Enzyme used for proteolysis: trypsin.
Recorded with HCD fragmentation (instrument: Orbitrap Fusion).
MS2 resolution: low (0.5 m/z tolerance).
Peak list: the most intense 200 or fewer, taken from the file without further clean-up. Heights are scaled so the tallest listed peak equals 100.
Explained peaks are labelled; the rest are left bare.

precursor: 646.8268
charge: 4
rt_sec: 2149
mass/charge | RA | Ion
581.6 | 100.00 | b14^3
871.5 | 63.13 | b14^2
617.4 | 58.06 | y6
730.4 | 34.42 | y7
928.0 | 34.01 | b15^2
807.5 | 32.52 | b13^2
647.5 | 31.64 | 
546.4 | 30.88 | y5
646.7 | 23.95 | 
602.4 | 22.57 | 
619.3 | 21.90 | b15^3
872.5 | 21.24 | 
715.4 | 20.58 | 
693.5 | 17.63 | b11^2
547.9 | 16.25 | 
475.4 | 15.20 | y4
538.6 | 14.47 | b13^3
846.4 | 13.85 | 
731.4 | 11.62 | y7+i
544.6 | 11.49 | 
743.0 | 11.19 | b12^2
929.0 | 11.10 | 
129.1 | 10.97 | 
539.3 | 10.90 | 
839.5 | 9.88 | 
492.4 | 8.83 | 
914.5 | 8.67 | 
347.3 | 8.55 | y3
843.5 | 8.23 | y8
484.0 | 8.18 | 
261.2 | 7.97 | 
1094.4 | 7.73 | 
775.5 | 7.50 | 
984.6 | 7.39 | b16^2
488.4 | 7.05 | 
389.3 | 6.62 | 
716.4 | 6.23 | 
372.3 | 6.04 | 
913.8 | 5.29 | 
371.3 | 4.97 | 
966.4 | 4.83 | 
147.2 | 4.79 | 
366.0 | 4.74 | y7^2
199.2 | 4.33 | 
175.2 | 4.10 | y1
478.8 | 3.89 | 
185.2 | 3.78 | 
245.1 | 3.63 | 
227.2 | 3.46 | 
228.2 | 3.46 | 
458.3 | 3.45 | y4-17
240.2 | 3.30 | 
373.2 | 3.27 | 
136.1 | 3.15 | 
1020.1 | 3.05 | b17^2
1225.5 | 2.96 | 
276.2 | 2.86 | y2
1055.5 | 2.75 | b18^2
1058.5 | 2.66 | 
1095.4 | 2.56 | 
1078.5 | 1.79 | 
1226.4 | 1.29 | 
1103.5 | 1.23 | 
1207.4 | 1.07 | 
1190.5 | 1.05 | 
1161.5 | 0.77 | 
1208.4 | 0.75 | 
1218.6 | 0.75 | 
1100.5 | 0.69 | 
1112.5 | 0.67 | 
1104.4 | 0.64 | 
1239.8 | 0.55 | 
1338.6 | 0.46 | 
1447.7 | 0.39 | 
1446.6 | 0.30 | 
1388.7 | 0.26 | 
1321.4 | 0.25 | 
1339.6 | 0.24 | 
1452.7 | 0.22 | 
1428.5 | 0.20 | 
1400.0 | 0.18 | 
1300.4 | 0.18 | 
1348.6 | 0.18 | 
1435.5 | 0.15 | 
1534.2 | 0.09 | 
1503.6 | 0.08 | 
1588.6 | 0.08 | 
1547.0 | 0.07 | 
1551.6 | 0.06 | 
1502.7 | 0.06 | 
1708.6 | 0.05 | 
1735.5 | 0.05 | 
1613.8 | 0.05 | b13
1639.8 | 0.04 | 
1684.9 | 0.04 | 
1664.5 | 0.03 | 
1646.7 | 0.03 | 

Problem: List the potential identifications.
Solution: TM[Oxidation]QRDDVTREHVEQILAAQATR (very strong)

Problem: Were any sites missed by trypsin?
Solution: The enzyme failed to cut after R4 and R9, giving a count of 2.

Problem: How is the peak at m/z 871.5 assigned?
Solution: The peak at m/z 871.5 belongs to b14^2, i.e. the first 14 residues (TMQRDDVTREHVEQ), charge 2+.

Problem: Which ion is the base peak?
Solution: The peak at m/z 581.6 is b14^3: the first 14 residues (TMQRDDVTREHVEQ), charge 3+.